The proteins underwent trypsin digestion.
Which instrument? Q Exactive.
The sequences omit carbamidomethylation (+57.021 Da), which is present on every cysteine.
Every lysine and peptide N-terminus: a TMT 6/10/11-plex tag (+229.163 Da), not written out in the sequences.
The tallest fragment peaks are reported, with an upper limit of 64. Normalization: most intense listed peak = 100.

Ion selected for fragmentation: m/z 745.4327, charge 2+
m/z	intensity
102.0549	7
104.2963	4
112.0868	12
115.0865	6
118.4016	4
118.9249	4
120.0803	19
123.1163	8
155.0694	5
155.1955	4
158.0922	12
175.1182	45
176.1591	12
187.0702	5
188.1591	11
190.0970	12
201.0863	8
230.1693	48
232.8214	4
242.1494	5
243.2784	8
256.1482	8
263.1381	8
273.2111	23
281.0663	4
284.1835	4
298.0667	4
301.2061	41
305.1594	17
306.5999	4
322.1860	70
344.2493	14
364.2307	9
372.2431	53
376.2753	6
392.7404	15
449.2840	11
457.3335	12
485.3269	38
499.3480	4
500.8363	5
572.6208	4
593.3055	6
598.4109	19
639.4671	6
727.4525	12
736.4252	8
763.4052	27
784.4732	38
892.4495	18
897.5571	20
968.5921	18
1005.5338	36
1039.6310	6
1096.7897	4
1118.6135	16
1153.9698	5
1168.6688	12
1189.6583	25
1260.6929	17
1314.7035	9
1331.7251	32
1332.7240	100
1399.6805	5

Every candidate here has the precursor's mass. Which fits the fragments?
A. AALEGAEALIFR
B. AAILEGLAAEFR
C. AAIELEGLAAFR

Option B. Ion matches (b and y): 9 for A, 18 for B and 11 for C.

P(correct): 99%
Identified fragments: 102.0549 = Imm-E | 112.0868 = Imm-R-NH3 | 120.0803 = Imm-F | 158.0922 = y1-NH3 | 175.1182 = y1 | 187.0702 = internal EG | 201.0863 = internal AE | 230.1693 = tag ion | 242.1494 = internal GLA | 273.2111 = a1 | 301.2061 = b1 | 305.1594 = y2-NH3 | 322.1860 = y2 | 344.2493 = a2 | 372.2431 = b2 | 457.3335 = a3 | 485.3269 = b3 | 593.3055 = y5 | 598.4109 = b4 | 727.4525 = b5 | 736.4252 = precursor-H2O 2+ | 763.4052 = y7 | 784.4732 = b6 | 892.4495 = y8 | 897.5571 = b7 | 968.5921 = b8 | 1005.5338 = y9 | 1039.6310 = b9 | 1118.6135 = y10 | 1168.6688 = b10 | 1189.6583 = y11